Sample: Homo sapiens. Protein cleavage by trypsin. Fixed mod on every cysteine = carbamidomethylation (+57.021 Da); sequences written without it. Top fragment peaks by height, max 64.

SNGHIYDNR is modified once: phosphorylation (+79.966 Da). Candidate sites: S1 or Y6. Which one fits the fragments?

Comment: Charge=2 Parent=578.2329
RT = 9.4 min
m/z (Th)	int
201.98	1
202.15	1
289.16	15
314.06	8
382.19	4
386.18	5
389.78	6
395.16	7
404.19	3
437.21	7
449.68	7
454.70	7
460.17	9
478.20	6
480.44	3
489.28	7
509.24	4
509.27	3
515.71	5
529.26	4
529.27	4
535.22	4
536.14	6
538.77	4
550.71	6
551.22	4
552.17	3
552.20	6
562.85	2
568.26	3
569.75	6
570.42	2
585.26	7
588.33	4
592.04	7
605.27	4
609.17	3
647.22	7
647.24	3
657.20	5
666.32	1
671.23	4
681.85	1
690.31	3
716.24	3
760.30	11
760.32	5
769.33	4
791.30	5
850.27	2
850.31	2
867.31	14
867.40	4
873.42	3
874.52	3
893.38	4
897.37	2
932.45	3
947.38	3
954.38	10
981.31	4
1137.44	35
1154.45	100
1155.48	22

SNGHIY(ph)DNR, with Y6 as the site. Y6, not S1, is consistent with y4 at 647.22, y5 at 760.30 and y7 at 954.38.

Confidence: 99%
Peak assignments: 289.16 -> y2 | 867.31 -> b7 | 760.30 -> y5 | 954.38 -> y7 | 647.22 -> y4 | 386.18 -> y3-H2O | 509.24 -> b5 | 404.19 -> y3 | 897.37 -> y6 | 850.27 -> b7-NH3